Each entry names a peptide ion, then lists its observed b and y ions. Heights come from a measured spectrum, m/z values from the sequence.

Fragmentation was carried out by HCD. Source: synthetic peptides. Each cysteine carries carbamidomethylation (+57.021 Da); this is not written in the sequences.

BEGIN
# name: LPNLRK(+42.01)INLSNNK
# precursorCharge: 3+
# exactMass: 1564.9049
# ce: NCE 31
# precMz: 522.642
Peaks
147.113 5 <y1>
211.144 3 <b2>
261.156 5 <y2>
375.199 4 <y3>
382.742 6 <b6++>
439.285 2 <b7++>
462.231 11 <y4>
496.306 6 <b8++>
564.828 7 <y9++>
575.315 8 <y5>
621.370 13 <y10++>
678.391 59 <y11++>
689.358 13 <y6>
726.918 100 <y12++>
764.478 6 <b6>
877.562 2 <b7>
991.605 5 <b8>
END

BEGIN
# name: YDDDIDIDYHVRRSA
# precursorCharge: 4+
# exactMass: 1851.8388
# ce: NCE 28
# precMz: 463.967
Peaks
279.098 13 <b2>
296.831 2 <y7+++>
335.174 1 <y8+++>
363.212 4 <y6++>
372.868 4 <y9+++>
394.124 10 <b3>
411.211 2 <y10+++>
444.744 53 <y7++>
502.257 100 <y8++>
509.151 33 <b4>
558.799 58 <y9++>
616.313 62 <y10++>
622.235 4 <b5>
672.855 6 <y11++>
730.368 4 <y12++>
737.262 6 <b6>
END

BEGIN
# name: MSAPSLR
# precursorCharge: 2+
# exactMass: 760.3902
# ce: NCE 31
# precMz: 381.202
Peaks
175.119 28 <y1>
219.080 14 <b2>
236.648 31 <y4++>
272.166 1 <y5++>
288.203 9 <y2>
290.117 3 <b3>
375.235 16 <y3>
472.288 79 <y4>
543.325 47 <y5>
630.357 100 <y6>
END

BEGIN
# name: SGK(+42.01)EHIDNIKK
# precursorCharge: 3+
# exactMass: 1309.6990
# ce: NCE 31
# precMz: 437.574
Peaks
145.061 25 <b2>
147.113 53 <y1>
275.208 29 <y2>
291.138 4 <b5++>
315.166 20 <b3>
365.727 4 <y6++>
434.256 27 <y7++>
498.777 20 <y8++>
502.335 15 <y4>
581.268 21 <b5>
583.830 37 <y9++>
612.341 100 <y10++>
617.362 37 <y5>
694.352 12 <b6>
730.446 21 <y6>
867.505 17 <y7>
923.422 23 <b8>
996.547 4 <y8>
1036.506 5 <b9>
END

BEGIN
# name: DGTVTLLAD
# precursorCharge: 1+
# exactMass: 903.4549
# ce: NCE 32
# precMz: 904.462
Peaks
205.082 8 <y2>
274.103 44 <b3>
318.166 15 <y3>
373.172 21 <b4>
431.250 13 <y4>
474.219 52 <b5>
532.298 12 <y5>
587.304 100 <b6>
700.388 44 <b7>
771.425 21 <b8>
END

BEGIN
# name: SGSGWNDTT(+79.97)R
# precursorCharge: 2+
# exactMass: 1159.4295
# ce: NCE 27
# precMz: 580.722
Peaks
145.061 24 <b2>
175.119 14 <y1>
232.093 21 <b3>
289.114 10 <b4>
356.133 2 <y2>
436.669 8 <y6++>
457.181 24 <y3>
465.179 8 <y7++>
475.194 16 <b5>
508.695 18 <y8++>
537.206 7 <y9++>
572.208 42 <y4>
686.250 100 <y5>
704.263 8 <b7>
872.330 27 <y6>
929.351 38 <y7>
1016.383 12 <y8>
END

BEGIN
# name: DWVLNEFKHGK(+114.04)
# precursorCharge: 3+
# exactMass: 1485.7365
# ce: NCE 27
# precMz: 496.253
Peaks
261.156 4 <y1>
302.114 40 <b2>
318.177 5 <y2>
365.703 2 <y5++>
401.182 8 <b3>
430.225 1 <y6++>
455.236 4 <y3>
487.246 22 <y7++>
514.266 1 <b4>
543.788 52 <y8++>
583.331 3 <y4>
593.322 100 <y9++>
686.362 3 <y10++>
730.399 8 <y5>
859.442 6 <y6>
973.485 12 <y7>
END

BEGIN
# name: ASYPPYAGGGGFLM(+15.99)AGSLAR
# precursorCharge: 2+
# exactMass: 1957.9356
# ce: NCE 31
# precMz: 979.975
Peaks
175.119 6 <y1>
246.156 2 <y2>
322.140 2 <b3>
419.193 3 <b4>
446.272 1 <y4>
503.294 3 <y5>
516.245 1 <b5>
574.331 4 <y6>
679.309 1 <b6>
721.366 3 <y7>
722.356 5 <y15++>
750.346 3 <b7>
770.882 9 <y16++>
819.409 100 <y17++>
834.450 2 <y8>
900.941 2 <y18++>
1038.540 2 <y10>
1095.562 3 <y11>
1152.583 5 <y12>
1209.604 16 <y13>
1280.642 9 <y14>
1443.705 3 <y15>
1540.758 12 <y16>
1637.810 3 <y17>
END

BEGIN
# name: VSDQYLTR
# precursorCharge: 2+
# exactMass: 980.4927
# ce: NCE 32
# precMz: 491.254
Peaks
175.119 23 <y1>
187.108 17 <b2>
276.167 13 <y2>
302.135 2 <b3>
389.251 19 <y3>
552.314 36 <y4>
680.373 38 <y5>
795.400 59 <y6>
882.432 100 <y7>
END

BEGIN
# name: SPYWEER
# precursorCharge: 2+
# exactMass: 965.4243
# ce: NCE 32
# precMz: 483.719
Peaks
175.119 17 <y1>
185.092 24 <b2>
304.162 28 <y2>
310.145 2 <y4++>
348.155 8 <b3>
391.677 3 <y5++>
433.204 33 <y3>
440.203 32 <y6++>
619.283 99 <y4>
782.347 100 <y5>
792.320 3 <b6>
879.400 9 <y6>
END